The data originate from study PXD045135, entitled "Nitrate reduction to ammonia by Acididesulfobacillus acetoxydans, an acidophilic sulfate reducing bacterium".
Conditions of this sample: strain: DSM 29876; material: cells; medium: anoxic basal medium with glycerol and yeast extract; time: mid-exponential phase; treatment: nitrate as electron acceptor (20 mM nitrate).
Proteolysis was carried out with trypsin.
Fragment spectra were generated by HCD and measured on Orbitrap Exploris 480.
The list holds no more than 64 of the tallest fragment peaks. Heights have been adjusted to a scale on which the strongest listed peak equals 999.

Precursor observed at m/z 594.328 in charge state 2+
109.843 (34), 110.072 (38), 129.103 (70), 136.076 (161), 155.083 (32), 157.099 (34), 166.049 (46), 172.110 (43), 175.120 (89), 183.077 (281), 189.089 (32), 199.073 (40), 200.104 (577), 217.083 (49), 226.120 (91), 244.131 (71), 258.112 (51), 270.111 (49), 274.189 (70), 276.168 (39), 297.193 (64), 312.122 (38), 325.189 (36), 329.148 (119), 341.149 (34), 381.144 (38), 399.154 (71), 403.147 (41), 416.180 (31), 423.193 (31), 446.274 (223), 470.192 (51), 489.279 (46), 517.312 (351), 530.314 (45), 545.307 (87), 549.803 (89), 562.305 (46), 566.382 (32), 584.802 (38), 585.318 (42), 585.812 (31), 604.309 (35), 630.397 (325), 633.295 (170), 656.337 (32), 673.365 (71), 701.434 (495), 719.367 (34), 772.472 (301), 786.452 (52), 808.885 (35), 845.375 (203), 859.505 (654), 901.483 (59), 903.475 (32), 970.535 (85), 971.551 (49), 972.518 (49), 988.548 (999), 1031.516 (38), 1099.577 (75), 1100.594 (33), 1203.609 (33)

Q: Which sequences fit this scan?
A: AQESAALAGITR 0.99

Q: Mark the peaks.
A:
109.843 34 ?
110.072 38 ?
129.103 70 ?
136.076 161 ?
155.083 32 ?
157.099 34 ?
166.049 46 ?
172.110 43 a2
175.120 89 y1
183.077 281 b2-NH3
189.089 32 ?
199.073 40 ?
200.104 577 b2
217.083 49 ?
226.120 91 ?
244.131 71 ?
258.112 51 int QE
270.111 49 ?
274.189 70 ?
276.168 39 y2
297.193 64 ?
312.122 38 b3-NH3
325.189 36 ?
329.148 119 b3
341.149 34 ?
381.144 38 ?
399.154 71 b4-NH3
403.147 41 ?
416.180 31 b4
423.193 31 ?
446.274 223 y4
470.192 51 b5-NH3
489.279 46 ?
517.312 351 y5
530.314 45 ?
545.307 87 ?
549.803 89 y11-H2O^2
562.305 46 ?
566.382 32 ?
584.802 38 ?
585.318 42 precursor-H2O^2
585.812 31 precursor-NH3^2
604.309 35 ?
630.397 325 y6
633.295 170 ?
656.337 32 ?
673.365 71 ?
701.434 495 y7
719.367 34 ?
772.472 301 y8
786.452 52 ?
808.885 35 ?
845.375 203 ?
859.505 654 y9
901.483 59 ?
903.475 32 ?
970.535 85 y10-H2O
971.551 49 ?
972.518 49 ?
988.548 999 y10
1031.516 38 ?
1099.577 75 y11-NH3
1100.594 33 ?
1203.609 33 ?
Apparently also in the isolation window: DTADLQGVDVR (2+, m/z 594.80): 217.083 [b2] | 274.189 [y2] | 403.147 [b4] | 545.307 [y5] | 673.365 [y6] | 786.452 [y7] | 901.483 [y8] | 972.518 [y9]